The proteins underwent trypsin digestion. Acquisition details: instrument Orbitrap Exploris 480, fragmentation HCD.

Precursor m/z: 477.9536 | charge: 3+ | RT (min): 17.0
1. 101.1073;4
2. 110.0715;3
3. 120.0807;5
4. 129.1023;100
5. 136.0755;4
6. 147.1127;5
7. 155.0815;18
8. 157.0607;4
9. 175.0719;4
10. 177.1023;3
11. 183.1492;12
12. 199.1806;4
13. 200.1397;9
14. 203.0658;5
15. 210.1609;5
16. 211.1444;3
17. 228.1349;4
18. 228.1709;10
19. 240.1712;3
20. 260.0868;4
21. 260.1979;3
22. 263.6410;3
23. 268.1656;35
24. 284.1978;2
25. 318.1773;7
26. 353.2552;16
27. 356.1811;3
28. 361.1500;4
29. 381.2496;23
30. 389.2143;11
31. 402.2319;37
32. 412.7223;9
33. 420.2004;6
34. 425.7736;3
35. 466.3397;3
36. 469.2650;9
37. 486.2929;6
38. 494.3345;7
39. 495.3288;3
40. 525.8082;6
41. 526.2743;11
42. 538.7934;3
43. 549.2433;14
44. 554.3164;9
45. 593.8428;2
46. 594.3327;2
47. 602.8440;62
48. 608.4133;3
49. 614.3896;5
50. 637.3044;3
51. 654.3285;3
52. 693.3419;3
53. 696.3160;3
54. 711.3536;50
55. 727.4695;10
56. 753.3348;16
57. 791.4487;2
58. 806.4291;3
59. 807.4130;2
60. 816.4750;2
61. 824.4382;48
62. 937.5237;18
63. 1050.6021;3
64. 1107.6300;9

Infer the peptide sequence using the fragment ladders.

Since the precursor at m/z 477.9536 has charge 3+, its neutral mass is 1430.839 Da.

Beginning at water plus a proton (19.018), read the y ions from the C-terminus:
y1 147.1127: +128.0949 = K
y? 318.1773: +171.0646 = a gap (could be G + N, in either order)
y? 389.2143: +71.0370 = A
y? 526.2743: +137.0600 = H
y? 654.3285: +128.0542 = Q
y? 711.3536: +57.0251 = G
y? 824.4382: +113.0846 = L/I
y? 937.5237: +113.0855 = L/I
y? 1050.6021: +113.0784 = L/I
y? 1107.6300: +57.0279 = G
Beyond the last y ion, up to the whole peptide (MH+): 324.22 = an unresolved gap

b series read N-terminus first; origin at a proton (1.007):
b2 228.1709: +227.1636 = a gap (could be K + V, in either order)
b? 495.3288: +267.1579 = an unresolved gap
b? 608.4133: +113.0845 = L/I

Between the cleavages of b 228.1709 and y 1107.6300, by the precursor mass: 97.05 = P

So far the sequence reads <gap 227.1636>PGLLLGQHA<gap 171.0646>K, with masses in place of the unread parts. L = Leu or Ile.

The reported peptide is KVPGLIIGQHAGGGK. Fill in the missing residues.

227.1636: KV, 227.163 by calculation
171.0646: GGG, 171.064 by calculation
Its calculated mass is 1430.836 Da, and the precursor gives 1430.839.

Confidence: 99%
Fragment annotation:
  147.1127 y1
  318.1773 y4
  389.2143 y5
  526.2743 y6
  263.6410 y6^2+
  654.3285 y7
  711.3536 y8
  356.1811 y8^2+
  824.4382 y9
  412.7223 y9^2+
  937.5237 y10
  469.2650 y10^2+
  1050.6021 y11
  525.8082 y11^2+
  1107.6300 y12
  554.3164 y12^2+
  602.8440 y13^2+
  402.2319 y13^3+
  228.1709 b2
  495.3288 b5
  608.4133 b6
  129.1023 y1-H2O
  637.3044 y7-NH3
  807.4130 y9-NH3
  594.3327 y13-NH3^2+
  210.1609 b2-H2O
  211.1444 b2-NH3
  381.2496 b8-NH3^2+
  101.1073 a1
  155.0815 internal-PG
  268.1656 internal-PGL
  284.1978 internal-GLI
  494.3345 internal-PGLII
  110.0715 imm. H
Another precursor seems to contribute: SDGFEMNR [z=2] - b2 203.0658, b3 260.0868, y3 420.2004, y4 549.2433, y5 696.3160, y6 753.3348